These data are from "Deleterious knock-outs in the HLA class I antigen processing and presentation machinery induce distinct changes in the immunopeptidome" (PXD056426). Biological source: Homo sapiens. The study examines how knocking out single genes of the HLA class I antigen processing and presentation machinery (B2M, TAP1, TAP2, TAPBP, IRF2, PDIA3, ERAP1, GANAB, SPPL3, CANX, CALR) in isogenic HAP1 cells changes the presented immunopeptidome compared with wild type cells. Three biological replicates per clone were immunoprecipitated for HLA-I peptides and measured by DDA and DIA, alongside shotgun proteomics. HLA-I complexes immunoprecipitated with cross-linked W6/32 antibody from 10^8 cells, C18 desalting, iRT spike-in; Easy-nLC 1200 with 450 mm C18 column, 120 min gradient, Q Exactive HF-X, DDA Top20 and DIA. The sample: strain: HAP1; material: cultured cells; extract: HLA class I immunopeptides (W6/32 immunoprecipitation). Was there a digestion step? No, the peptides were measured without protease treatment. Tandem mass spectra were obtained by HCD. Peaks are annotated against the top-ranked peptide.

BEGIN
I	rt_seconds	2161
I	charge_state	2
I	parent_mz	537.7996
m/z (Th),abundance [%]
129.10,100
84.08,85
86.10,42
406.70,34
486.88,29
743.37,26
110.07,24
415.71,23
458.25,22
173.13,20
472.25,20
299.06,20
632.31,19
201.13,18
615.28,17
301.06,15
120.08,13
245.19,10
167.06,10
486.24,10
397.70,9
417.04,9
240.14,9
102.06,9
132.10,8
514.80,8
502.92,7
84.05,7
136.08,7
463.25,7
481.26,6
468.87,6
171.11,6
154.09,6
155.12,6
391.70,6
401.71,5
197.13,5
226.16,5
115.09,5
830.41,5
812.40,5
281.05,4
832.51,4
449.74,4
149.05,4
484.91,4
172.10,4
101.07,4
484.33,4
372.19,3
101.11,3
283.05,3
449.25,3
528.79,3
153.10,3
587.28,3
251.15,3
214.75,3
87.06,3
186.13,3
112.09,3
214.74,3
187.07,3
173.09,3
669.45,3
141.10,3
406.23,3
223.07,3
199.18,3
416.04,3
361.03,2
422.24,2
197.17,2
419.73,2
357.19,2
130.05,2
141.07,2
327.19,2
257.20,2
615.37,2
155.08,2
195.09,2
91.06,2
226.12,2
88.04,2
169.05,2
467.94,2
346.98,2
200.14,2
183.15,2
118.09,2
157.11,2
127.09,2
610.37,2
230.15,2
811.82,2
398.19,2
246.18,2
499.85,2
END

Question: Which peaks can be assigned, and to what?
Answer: y1 = 132.10; y2 = 245.19; b3 = 357.19; b4 = 486.24; b5 = 615.28; b6 = 743.37; b6 2+ = 372.19; b7 = 830.41; b7 2+ = 415.71; b8 2+ = 472.25; b7-H2O = 812.40; b7-H2O 2+ = 406.70; b8-H2O 2+ = 463.25; a5 = 587.28; precursor-H2O 2+ = 528.79; immonium E-H2O = 84.05; immonium K-NH3 = 84.08; immonium L/I = 86.10; immonium K = 101.11; immonium E = 102.06; immonium R-NH3 = 112.09

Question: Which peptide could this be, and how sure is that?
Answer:
1) REAEEKSLL [99%]